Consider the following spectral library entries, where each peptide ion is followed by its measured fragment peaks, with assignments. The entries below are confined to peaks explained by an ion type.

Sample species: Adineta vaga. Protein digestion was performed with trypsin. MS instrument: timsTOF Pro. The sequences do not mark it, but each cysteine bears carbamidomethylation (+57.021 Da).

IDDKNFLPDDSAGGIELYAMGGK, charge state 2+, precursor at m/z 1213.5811
261.158   6 = y3
344.145   16 = b3
392.201   6 = y4
472.244   10 = b4
586.282   29 = b5
626.293   12 = y6
627.305   8 = y13++
716.326   9 = b6-NH3
733.356   53 = b6
739.382   24 = y7
829.394   4 = b7-NH3
844.393   5 = b16++
846.437   100 = b7
868.427   7 = y8
982.481   4 = b18++
1042.008   6 = y20++
1058.520   15 = b9
1099.523   26 = y21++
1173.542   11 = b10
1204.578   12 = parent-H2O++
1205.067   24 = parent-NH3++
1253.612   8 = y13
1580.745   10 = y16
Chance of being right: 0.99

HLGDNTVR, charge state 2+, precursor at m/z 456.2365
223.155   9 = a2
251.150   5 = b2
358.207   2 = y3-NH3
423.200   4 = b4
489.276   13 = y4
537.251   2 = b5
620.272   1 = b6-H2O
644.300   6 = y6-NH3
661.327   100 = y6
756.396   2 = y7-H2O
757.391   7 = y7-NH3
774.411   75 = y7
Chance of being right: 0.95